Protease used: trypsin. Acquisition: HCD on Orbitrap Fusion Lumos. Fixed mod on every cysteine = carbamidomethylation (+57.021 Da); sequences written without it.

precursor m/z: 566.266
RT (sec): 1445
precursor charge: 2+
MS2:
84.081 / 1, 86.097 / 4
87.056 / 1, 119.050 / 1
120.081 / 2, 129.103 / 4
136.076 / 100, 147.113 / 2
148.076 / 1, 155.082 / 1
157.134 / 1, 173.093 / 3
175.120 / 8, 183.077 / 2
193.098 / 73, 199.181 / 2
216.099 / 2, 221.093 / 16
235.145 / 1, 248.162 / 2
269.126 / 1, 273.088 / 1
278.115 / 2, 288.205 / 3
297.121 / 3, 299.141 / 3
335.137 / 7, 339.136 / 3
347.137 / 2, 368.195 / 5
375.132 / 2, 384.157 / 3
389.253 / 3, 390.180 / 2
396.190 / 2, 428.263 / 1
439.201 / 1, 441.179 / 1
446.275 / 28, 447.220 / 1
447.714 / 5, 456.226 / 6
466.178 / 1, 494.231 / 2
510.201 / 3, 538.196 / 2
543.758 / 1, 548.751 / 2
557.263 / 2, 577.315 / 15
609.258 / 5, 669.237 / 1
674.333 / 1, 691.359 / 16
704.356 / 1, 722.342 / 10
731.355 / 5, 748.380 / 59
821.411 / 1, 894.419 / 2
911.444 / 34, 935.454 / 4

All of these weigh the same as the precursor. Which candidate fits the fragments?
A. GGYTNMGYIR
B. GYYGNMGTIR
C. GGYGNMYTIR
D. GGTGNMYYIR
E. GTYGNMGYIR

B. Series b and y, matched ions: 3 for A, 12 for B, 5 for C, 3 for D and 2 for E.

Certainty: 99%
Peak assignments: {"y1": 175.120, "y2": 288.205, "y3": 389.253, "y4": 446.275, "y5": 577.315, "y6": 691.359, "y7": 748.380, "y8": 911.444, "y8^2": 456.226, "b2": 221.093, "b3": 384.157, "b4": 441.179, "y4-18": 428.263, "y6-17": 674.333, "y7-17": 731.355, "y8-17": 894.419, "y8-18^2": 447.220, "y8-17^2": 447.714, "b5-17": 538.196, "b6-17": 669.237, "a2": 193.098, "precursor-18^2": 557.263, "internal YGN": 335.137, "internal YGNM": 466.178, "L/I immonium": 86.097, "N immonium": 87.056, "Y immonium": 136.076}